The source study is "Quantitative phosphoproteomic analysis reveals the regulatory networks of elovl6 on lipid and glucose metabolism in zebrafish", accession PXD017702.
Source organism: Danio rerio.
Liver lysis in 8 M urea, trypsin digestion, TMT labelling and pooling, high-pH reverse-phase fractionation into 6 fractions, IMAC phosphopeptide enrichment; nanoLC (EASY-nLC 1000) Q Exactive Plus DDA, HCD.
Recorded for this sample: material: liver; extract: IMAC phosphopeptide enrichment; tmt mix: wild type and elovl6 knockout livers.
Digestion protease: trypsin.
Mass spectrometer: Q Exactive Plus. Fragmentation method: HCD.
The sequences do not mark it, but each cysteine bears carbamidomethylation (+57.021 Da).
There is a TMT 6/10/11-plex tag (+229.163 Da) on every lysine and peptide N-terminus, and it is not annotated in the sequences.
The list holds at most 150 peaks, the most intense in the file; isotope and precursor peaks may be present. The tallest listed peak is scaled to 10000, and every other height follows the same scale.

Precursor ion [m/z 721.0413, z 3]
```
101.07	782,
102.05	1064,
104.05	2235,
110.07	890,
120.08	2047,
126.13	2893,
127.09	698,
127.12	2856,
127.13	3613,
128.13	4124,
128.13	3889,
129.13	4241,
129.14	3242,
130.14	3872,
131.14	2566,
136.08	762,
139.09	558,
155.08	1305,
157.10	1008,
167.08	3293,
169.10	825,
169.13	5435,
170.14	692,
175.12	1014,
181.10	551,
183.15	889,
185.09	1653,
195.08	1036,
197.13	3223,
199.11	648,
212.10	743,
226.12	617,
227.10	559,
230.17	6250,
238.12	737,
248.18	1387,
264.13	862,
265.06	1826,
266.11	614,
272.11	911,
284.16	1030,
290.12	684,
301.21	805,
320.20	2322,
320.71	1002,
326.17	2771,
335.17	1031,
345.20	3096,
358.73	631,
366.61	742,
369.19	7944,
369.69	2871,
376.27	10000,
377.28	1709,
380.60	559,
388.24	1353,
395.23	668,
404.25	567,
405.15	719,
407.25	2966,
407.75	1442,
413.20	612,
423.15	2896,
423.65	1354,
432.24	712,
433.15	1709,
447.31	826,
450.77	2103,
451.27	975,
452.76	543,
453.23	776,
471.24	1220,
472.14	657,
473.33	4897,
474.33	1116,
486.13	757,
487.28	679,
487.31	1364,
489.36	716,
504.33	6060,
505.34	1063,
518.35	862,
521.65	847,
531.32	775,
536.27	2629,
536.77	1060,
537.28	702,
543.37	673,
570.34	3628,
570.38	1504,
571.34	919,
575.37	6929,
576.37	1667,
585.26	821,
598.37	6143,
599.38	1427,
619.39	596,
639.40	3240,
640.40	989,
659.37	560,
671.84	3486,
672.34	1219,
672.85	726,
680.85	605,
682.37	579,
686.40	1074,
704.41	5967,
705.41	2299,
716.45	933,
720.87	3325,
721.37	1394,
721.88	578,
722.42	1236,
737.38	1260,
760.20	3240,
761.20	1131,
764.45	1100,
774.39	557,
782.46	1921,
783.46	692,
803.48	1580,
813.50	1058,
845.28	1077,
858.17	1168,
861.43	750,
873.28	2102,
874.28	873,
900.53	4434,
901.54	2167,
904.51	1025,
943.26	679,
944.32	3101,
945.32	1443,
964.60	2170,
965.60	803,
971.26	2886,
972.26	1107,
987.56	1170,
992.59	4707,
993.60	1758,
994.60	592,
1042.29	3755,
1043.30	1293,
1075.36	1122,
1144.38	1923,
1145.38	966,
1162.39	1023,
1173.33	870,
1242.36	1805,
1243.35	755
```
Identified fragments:
* 376.27 = y1 +K
* 473.33 = y2 +P
* 737.38 = y4 +PS(+79.97)
* 369.19 = y4++
* 453.23 = y6++ +PA
* 585.26 = y8++ +PS(+79.97)
* 301.21 = b1 +A
* 388.24 = b2 +S
* 598.37 = b4 +PI
* 782.46 = b6 +PS
* 992.59 = b8 +PI
* 639.40 = y4-H3PO4
* 320.20 = y4-H3PO4++
* 404.25 = y6-H3PO4++
* 536.27 = y8-H3PO4++
* 764.45 = b6-H2O
* 570.38 = a4
* 964.60 = a8
* 395.23 = internal-SPIP
* 433.15 = internal-PS(+79.97)PA
* 230.17 = intact tag
* 126.13 = reporter ion
* 127.12 = reporter ion
* 127.13 = reporter ion
* 128.13 = reporter ion
* 128.13 = reporter ion
* 129.13 = reporter ion
* 129.14 = reporter ion
* 130.14 = reporter ion
* 131.14 = reporter ion
* 320.71 = y4-H3PO4++ M+1
* 369.69 = y4++ M+1
* 377.28 = y1 M+1
* 474.33 = y2 M+1
* 536.77 = y8-H3PO4++ M+1
* 537.28 = y8-H3PO4++ M+2
* 599.38 = b4 M+1
* 640.40 = y4-H3PO4 M+1
* 783.46 = b6 M+1
* 965.60 = a8 M+1
* 993.60 = b8 M+1
* 994.60 = b8 M+2
Matches: {"ASPIPSPIPS(+79.97)PAPS(+79.97)PK": "very high"}
Mods: phosphorylation on S10 and phosphorylation on S14 | Calculated monoisotopic mass: 2160.1039 Da | Matched intensity: 40% | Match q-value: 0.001 | Source protein: Leiomodin-1 (lmod1b, A0AC58GSZ5) | Stretches of unproven order: P3-I4, P5-S6, P7-I8, P9-S10, P11-A12, P13-S14